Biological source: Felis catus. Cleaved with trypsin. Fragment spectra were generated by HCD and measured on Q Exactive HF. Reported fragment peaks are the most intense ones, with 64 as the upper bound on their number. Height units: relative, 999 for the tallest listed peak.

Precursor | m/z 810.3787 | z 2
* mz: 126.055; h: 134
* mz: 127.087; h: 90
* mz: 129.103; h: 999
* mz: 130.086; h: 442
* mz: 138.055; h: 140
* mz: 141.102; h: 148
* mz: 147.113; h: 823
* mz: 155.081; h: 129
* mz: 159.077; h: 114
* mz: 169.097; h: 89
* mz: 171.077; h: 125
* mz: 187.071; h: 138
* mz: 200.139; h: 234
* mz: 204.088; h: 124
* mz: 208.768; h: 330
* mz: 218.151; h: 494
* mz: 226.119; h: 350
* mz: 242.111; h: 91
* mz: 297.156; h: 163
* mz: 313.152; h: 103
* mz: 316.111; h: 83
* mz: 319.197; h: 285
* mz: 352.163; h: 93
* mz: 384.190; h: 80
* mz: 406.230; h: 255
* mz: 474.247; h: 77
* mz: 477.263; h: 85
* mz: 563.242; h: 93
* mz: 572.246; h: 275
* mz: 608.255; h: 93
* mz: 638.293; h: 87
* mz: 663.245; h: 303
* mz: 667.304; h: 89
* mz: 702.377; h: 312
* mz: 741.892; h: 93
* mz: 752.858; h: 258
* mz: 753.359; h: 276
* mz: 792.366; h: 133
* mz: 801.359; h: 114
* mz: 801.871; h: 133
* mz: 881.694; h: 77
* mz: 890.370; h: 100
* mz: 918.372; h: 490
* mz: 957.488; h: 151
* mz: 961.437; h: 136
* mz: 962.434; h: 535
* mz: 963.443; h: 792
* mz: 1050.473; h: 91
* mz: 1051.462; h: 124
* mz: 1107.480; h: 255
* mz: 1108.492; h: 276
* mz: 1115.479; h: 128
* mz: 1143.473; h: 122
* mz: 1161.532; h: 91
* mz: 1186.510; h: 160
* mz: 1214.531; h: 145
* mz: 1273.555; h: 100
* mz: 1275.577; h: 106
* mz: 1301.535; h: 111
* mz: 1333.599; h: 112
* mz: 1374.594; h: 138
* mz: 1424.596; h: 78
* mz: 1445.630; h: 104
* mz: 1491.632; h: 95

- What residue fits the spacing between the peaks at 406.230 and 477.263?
  The difference is 71.033, which corresponds to alanine (A), residue mass 71.037.

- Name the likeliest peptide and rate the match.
  DSSC[Carbamidomethyl]GRPGTPGAASTAK
Est. probability: 99%

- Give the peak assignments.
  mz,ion
129.103,y1-H2O
130.086,y1-NH3
147.113,y1
200.139,y2-H2O
218.151,y2
226.119,internal-PGA
297.156,internal-PGAA
313.152,internal-GTPG
319.197,y3
384.190,internal-PGAAS
406.230,y4
477.263,y5
563.242,b12-H2O 2+
572.246,b12 2+
663.245,b6
702.377,y8
752.858,y16 2+
753.359,y16 2+ 13C
801.359,precursor-H2O 2+
801.871,precursor-NH3 2+
918.372,b9
957.488,y11
1143.473,b12
1214.531,b13
1273.555,a14
1301.535,b14

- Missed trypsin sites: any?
  No, none.

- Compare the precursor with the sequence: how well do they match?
  With a calculated m/z of 810.3757, the error comes to +3.6 ppm.

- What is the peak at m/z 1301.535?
  The peak at m/z 1301.535 comes from b14, that is, the first 14 residues (DSSCGRPGTPGAAS), charge 1+.

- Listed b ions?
  b6, b9, b12, b13 and b14.